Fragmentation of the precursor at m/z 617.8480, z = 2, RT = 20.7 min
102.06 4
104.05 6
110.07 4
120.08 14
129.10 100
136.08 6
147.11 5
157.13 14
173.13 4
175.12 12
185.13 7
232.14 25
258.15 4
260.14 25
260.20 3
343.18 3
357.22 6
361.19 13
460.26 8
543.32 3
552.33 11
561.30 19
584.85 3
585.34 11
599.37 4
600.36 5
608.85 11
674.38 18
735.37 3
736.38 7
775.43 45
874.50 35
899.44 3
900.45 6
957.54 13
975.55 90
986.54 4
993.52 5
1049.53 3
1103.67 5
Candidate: MKTVTLTIDGR (prob. 0.90); or MKTVTITIDGR (prob. 0.05)
These differ only by I and L, which have the same mass.
Chemical formula: C52H95N15O17S
Monoisotopic mass: 1233.6751 Da
Error: +5.1 ppm
Explained intensity: 60%
Bonds covered: 9 of 10
Stretches of unproven order: I8-D9
Interpreted peaks for the first candidate: 175.12: y1, 232.14: y2, 874.50: y8, 975.55: y9, 552.33: y10(2+), 260.14: b2, 361.19: b3, 460.26: b4, 561.30: b5, 674.38: b6, 775.43: b7, 957.54: y9-18, 543.32: y10-18(2+), 343.18: b3-18, 986.54: b9-17, 608.85: precursor-18(2+), 104.05: Imm-M

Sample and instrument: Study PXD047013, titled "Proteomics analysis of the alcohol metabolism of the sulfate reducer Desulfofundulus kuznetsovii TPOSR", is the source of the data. The material is from Desulfofundulus sp. TPOSR. Sample conditions: strain: TPOSR (DSM 110707); genome: GCF_011393055.1; material: cells; treatment: lactate (20 mM) as electron donor; time: mid-exponential phase. Digestion enzyme: trypsin. How were the spectra acquired? On Orbitrap Exploris 480, using HCD.